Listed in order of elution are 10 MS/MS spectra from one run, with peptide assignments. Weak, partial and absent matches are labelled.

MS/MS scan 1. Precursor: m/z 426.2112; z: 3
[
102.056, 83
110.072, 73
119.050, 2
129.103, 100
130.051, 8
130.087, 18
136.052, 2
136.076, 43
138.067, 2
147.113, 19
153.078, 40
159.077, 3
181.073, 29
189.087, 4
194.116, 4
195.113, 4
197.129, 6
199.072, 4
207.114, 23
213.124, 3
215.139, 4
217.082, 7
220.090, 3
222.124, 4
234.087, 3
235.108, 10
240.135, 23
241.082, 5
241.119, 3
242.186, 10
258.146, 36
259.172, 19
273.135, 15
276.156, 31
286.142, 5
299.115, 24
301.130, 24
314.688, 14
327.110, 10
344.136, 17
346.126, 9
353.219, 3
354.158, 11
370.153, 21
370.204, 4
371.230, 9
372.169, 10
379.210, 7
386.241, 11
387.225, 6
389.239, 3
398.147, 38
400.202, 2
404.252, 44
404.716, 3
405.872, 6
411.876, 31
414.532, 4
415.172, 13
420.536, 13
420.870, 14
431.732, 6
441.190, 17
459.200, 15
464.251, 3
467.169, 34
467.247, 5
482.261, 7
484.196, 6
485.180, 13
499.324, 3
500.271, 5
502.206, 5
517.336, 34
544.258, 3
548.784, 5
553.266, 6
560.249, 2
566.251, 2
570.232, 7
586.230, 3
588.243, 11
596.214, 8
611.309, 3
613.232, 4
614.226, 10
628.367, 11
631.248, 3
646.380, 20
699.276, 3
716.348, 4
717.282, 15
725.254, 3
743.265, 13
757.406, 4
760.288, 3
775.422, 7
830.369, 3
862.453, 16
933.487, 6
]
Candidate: (+43.01)-HYASEEIKEK
Confidence: highly likely
Chemical formula: C55H85N15O20
Explained intensity: 65%
Cleavages seen: 9 of 9
Peak assignments: 102.056: immonium E | 110.072: immonium H | 129.103: y1-H2O | 130.087: y1-NH3 | 136.076: immonium Y | 147.113: y1 | 153.078: a1 | 159.077: internal AS | 181.073: b1 | 189.087: internal SE-CO | 194.116: y3-NH3++ | 199.072: internal SE-H2O | 207.114: internal YA-CO | 217.082: internal SE | 235.108: internal YA | 242.186: internal IK | 258.146: y2-H2O | 259.172: y4++ | 276.156: y2 | 314.688: y5-H2O++ | 344.136: b2 | 346.126: internal SEE | 353.219: internal EIK-H2O | 371.230: internal EIK | 379.210: y6-H2O++ | 386.241: y3-H2O | 387.225: y3-NH3 | 404.252: y3 | 415.172: b3 | 420.536: prec-NH3+++ | 420.870: prec-NH3+++ iso1 | 431.732: y7++ | 467.247: y8++ | 484.196: b4-H2O | 499.324: y4-H2O | 500.271: internal EEIK | 502.206: b4 | 517.336: y4 | 548.784: y9++ | 613.232: b5-H2O | 628.367: y5-H2O | 631.248: b5 | 646.380: y5 | 757.406: y6-H2O | 760.288: b6 | 775.422: y6 | 862.453: y7 | 933.487: y8

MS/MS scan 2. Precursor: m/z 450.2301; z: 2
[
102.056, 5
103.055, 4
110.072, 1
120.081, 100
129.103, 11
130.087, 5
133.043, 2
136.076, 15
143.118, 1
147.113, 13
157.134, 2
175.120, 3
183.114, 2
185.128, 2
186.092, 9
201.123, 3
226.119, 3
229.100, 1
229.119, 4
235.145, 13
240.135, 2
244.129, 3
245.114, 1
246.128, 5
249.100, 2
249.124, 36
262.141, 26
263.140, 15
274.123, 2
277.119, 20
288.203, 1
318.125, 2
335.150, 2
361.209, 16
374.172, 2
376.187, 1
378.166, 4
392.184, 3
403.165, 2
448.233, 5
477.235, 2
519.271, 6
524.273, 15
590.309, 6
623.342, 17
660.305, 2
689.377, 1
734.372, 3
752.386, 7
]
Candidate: FEVYVDK
Confidence: almost certain
Chemical formula: C43H62N8O13
Explained intensity: 83%
Cleavages seen: 6 of 6
Peak assignments: 102.056: immonium E | 120.081: immonium F | 129.103: y1-H2O | 130.087: y1-NH3 | 136.076: immonium Y | 147.113: y1 | 201.123: internal EV-CO | 229.119: internal EV | 235.145: internal VY-CO | 244.129: y2-H2O | 245.114: y2-NH3 | 249.124: a2 | 262.141: y2 | 263.140: internal VY | 277.119: b2 | 361.209: y3 | 374.172: internal EVY-H2O | 376.187: b3 | 378.166: internal YVD | 392.184: internal EVY | 477.235: internal VYVD | 524.273: y4 | 623.342: y5 | 734.372: y6-H2O | 752.386: y6

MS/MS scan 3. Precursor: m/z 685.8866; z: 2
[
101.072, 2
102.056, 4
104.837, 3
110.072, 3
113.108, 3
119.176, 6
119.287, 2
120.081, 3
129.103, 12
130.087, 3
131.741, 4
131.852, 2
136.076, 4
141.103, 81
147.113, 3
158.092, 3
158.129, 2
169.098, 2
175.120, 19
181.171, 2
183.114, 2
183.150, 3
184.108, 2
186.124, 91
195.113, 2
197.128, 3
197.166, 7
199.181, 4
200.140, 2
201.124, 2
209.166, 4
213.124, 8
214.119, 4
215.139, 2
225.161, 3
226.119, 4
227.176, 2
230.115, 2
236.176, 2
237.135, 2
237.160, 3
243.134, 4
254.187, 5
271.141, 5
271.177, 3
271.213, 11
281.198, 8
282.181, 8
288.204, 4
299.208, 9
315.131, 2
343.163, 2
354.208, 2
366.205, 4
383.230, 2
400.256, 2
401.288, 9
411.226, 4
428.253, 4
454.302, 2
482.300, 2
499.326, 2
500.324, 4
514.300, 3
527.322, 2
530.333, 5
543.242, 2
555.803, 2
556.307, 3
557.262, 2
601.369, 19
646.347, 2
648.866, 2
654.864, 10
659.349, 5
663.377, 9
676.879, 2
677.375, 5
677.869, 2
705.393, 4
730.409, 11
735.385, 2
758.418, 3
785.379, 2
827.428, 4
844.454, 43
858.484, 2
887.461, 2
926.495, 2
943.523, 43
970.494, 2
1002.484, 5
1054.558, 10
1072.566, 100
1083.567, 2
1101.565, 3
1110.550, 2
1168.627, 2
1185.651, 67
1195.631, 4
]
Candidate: (+57.02)-KLEVNEAELLR
Confidence: highly likely
Chemical formula: C59H103N17O20
Explained intensity: 65%
Cleavages seen: 10 of 10
Peak assignments: 102.056: immonium E | 158.092: y1-NH3 | 158.129: a1 | 175.120: y1 | 186.124: b1 | 199.181: internal LL-CO | 214.119: internal VN | 215.139: internal LE-CO | 227.176: internal LL | 243.134: internal LE | 271.177: y2-NH3 | 271.213: a2 | 281.198: b2-H2O | 282.181: b2-NH3 | 288.204: y2 | 299.208: b2 | 315.131: internal NEA | 343.163: internal EVN | 400.256: a3 | 401.288: y3 | 411.226: b3-NH3 | 428.253: b3 | 499.326: a4 | 527.322: b4 | 530.333: y4 | 601.369: y5 | 676.879: prec-H2O++ | 677.375: prec-NH3++ | 730.409: y6 | 827.428: y7-NH3 | 844.454: y7 | 926.495: y8-NH3 | 943.523: y8 | 970.494: b8 | 1054.558: y9-H2O | 1072.566: y9 | 1083.567: b9 | 1168.627: y10-NH3 | 1185.651: y10

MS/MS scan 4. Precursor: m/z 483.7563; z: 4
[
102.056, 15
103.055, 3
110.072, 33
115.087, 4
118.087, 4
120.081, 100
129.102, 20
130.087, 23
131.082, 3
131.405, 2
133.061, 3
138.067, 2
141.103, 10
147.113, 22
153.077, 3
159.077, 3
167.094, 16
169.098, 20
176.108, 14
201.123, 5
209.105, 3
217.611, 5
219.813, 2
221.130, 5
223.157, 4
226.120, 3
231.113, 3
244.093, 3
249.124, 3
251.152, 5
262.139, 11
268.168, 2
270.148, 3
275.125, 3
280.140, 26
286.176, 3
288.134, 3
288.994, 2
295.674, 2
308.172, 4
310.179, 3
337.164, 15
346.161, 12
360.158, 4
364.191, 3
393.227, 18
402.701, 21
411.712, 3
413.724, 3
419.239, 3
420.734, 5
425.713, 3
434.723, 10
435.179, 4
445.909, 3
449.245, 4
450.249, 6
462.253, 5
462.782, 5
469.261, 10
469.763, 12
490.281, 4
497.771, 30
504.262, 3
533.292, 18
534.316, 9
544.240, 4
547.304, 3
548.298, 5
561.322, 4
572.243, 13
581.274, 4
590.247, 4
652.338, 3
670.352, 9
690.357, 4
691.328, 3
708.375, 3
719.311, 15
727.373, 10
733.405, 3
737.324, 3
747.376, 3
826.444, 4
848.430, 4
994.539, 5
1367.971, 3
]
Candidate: LERAEAGVPAEFSIWTR
Confidence: about even
Peak assignments: 102.056: immonium E | 120.081: immonium F | 268.168: internal VPA | 364.191: b7++ | 413.724: b8++ | 462.253: y3 | 497.771: b10++ | 652.338: b6-H2O | 670.352: b6 | 727.373: b7 | 826.444: b8 | 994.539: b10

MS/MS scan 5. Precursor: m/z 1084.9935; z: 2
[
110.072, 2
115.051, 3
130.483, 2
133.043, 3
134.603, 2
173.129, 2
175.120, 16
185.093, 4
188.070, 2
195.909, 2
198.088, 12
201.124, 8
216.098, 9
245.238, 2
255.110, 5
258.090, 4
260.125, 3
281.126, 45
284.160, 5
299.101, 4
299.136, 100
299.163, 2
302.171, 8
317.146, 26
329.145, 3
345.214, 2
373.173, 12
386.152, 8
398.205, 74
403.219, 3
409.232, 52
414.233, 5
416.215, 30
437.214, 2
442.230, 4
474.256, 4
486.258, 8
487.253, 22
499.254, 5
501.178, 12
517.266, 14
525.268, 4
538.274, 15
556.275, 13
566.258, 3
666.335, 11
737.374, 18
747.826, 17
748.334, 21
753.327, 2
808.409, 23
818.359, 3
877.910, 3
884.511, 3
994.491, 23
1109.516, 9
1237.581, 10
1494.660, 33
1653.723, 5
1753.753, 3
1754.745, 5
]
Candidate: (+43.01)-ATTVTGTPC(+57.02)QDWAAQEPHR
Confidence: highly likely
Chemical formula: C90H137N29O32S
Explained intensity: 80%
Cleavages seen: 15 of 18
Peak assignments: 110.072: immonium H | 115.051: b1 | 133.043: immonium C(cam) | 173.129: internal TV-CO | 175.120: y1 | 198.088: b2-H2O | 201.124: internal TV | 216.098: b2 | 258.090: internal PC(+57.02) | 260.125: internal TGT | 284.160: internal TTV-H2O | 299.136: b3-H2O | 302.171: internal TTV | 317.146: b3 | 329.145: internal AQE | 386.152: internal PC(+57.02)Q | 398.205: b4-H2O | 403.219: internal TTVT | 409.232: y3 | 416.215: b4 | 499.254: b5-H2O | 501.178: internal PC(+57.02)QD | 517.266: b5 | 538.274: y4 | 556.275: b6-H2O | 666.335: y5 | 737.374: y6 | 747.826: y12++ | 748.334: y12++ iso1 | 808.409: y7 | 818.359: y14-NH3++ | 994.491: y8 | 1109.516: y9 | 1237.581: y10 | 1494.660: y12 | 1753.753: y15 | 1754.745: y15 iso1

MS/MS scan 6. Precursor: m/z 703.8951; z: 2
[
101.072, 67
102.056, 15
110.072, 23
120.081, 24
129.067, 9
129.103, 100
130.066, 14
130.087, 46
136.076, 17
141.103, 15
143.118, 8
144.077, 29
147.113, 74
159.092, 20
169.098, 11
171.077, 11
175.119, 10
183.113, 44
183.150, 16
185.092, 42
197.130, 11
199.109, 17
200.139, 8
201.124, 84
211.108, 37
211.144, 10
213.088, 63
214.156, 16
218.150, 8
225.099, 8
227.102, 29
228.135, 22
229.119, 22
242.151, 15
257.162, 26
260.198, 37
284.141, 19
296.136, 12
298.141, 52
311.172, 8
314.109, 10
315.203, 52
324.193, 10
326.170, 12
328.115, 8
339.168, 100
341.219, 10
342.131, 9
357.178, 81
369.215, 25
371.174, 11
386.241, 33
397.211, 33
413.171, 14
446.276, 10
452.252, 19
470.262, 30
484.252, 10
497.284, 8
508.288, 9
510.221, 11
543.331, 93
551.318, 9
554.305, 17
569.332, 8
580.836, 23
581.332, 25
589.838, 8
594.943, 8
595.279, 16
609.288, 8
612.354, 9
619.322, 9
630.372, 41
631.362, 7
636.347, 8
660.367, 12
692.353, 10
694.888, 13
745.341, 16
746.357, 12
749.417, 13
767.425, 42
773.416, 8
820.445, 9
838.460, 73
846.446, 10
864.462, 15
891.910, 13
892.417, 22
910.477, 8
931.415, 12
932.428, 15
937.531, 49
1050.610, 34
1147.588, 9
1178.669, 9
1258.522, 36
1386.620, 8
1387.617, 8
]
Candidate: EVQLVAHSPWLK
Confidence: almost certain
Chemical formula: C66H103N17O17
Explained intensity: 59%
Cleavages seen: 9 of 11
Peak assignments: 101.072: immonium Q | 102.056: a1 | 110.072: immonium H | 129.103: y1-H2O | 130.087: y1-NH3 | 147.113: y1 | 159.092: immonium W | 185.092: internal SP | 200.139: internal VQ-CO | 201.124: a2 | 211.108: b2-H2O | 214.156: internal QL-CO | 225.099: internal HS | 228.135: internal VQ | 229.119: b2 | 242.151: internal QL | 260.198: y2 | 284.141: internal PW | 296.136: internal AHS | 339.168: b3-H2O | 341.219: internal VQL | 357.178: b3 | 371.174: internal SPW | 446.276: y3 | 452.252: b4-H2O | 470.262: b4 | 543.331: y4 | 551.318: b5-H2O | 569.332: b5 | 580.836: y10-H2O++ | 581.332: y10-NH3++ | 589.838: y10++ | 612.354: y5-H2O | 694.888: prec-H2O++ | 749.417: y6-H2O | 767.425: y6 | 820.445: y7-H2O | 838.460: y7 | 846.446: b8-H2O | 864.462: b8 | 937.531: y8 | 1050.610: y9 | 1147.588: b10 | 1178.669: y10

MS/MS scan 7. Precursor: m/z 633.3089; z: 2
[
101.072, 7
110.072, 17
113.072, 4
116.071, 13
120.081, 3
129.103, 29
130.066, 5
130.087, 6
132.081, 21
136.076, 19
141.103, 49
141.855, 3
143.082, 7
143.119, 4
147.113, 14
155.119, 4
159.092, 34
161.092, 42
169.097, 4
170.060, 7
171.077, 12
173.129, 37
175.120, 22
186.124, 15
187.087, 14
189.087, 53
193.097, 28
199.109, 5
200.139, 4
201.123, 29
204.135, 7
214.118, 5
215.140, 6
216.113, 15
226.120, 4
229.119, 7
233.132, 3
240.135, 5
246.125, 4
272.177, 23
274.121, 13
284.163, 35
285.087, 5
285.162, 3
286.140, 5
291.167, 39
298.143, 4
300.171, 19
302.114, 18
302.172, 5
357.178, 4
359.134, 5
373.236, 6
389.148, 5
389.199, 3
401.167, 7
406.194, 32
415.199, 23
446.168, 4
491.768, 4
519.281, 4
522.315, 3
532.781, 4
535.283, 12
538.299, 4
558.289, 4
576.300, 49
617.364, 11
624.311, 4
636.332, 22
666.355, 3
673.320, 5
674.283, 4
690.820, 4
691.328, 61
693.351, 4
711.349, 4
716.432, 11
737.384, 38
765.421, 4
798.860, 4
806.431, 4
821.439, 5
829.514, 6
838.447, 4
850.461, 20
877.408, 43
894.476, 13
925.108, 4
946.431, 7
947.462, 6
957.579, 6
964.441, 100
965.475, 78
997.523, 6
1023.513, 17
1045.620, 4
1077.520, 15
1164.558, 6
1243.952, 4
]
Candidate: TSISWDGLDSGK
Confidence: highly likely
Chemical formula: C54H84N14O21
Explained intensity: 52%
Cleavages seen: 11 of 11
Peak assignments: 129.103: y1-H2O | 130.087: y1-NH3 | 147.113: y1 | 159.092: immonium W | 161.092: a2 | 171.077: b2-H2O | 173.129: internal SI-CO | 186.124: y2-H2O | 189.087: b2 | 201.123: internal SI | 204.135: y2 | 229.119: internal LD | 246.125: internal SW-CO | 274.121: internal SW | 284.163: b3-H2O | 286.140: internal DGL | 291.167: y3 | 302.114: internal WD | 302.172: b3 | 359.134: internal WDG | 389.148: internal SWD | 401.167: internal DGLD | 406.194: y4 | 446.168: internal SWDG | 519.281: y5 | 558.289: y6-H2O | 576.300: y6 | 673.320: y7-H2O | 691.328: y7 | 877.408: y8 | 946.431: y9-H2O | 964.441: y9 | 1077.520: y10 | 1164.558: y11

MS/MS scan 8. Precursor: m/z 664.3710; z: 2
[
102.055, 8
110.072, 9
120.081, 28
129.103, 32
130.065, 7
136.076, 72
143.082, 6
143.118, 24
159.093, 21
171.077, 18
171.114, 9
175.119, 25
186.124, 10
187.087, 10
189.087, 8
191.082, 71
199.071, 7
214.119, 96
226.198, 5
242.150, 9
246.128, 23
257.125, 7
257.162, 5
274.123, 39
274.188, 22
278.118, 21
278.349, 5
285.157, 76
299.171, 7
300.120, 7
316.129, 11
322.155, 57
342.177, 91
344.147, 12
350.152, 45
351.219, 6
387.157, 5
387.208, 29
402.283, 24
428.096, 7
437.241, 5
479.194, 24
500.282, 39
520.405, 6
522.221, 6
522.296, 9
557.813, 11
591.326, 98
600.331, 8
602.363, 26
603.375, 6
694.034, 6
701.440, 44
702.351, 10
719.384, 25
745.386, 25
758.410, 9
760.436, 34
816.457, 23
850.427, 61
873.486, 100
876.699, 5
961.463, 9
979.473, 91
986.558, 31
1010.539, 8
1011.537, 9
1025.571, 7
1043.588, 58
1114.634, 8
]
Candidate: (+43.01)-GLAGLGDVAEVRK
Confidence: more likely than not
Peak assignments: 102.055: immonium E | 129.103: y1-H2O | 143.118: internal GL-CO | 171.114: internal GL | 186.124: a2 | 214.119: b2 | 242.150: internal LAG | 257.162: a3 | 285.157: b3 | 299.171: internal AGLG | 342.177: b4 | 351.219: y6++ | 402.283: y3 | 437.241: y8++ | 522.296: y10++ | 557.813: y11++ | 591.326: b12++ | 602.363: y5 | 701.440: y6 | 816.457: y7 | 873.486: y8 | 986.558: y9 | 1025.571: y10-H2O | 1043.588: y10 | 1114.634: y11

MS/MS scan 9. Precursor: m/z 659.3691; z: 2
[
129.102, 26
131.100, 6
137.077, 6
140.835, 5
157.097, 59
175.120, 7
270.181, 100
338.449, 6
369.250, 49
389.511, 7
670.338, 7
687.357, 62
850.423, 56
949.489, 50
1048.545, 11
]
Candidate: (+43.01)-LLVVYPWTQR
Confidence: highly likely
Chemical formula: C63H96N16O15
Explained intensity: 91%
Cleavages seen: 6 of 9
Peak assignments: 129.102: a1 | 157.097: b1 | 175.120: y1 | 270.181: b2 | 369.250: b3 | 670.338: y5-NH3 | 687.357: y5 | 850.423: y6 | 949.489: y7

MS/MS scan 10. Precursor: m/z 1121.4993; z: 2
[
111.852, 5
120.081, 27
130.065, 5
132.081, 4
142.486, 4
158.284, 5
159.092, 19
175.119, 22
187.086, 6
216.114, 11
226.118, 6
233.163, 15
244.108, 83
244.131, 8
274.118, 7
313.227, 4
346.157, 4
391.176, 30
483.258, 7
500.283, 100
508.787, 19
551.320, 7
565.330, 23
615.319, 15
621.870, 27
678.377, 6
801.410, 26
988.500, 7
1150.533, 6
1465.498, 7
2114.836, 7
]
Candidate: GWFLGWDDDYWSVDPLDR
Confidence: highly likely
Chemical formula: C106H136N24O31
Explained intensity: 64%
Cleavages seen: 5 of 17
Peak assignments: 120.081: immonium F | 159.092: immonium W | 175.119: y1 | 216.114: a2 | 244.108: b2 | 274.118: internal WS | 391.176: b3 | 483.258: y4-NH3 | 500.283: y4 | 801.410: y7

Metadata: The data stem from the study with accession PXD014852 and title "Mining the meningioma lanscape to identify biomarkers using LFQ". Species of origin: Homo sapiens. Digested with trypsin. Data were collected with HCD fragmentation on Q Exactive.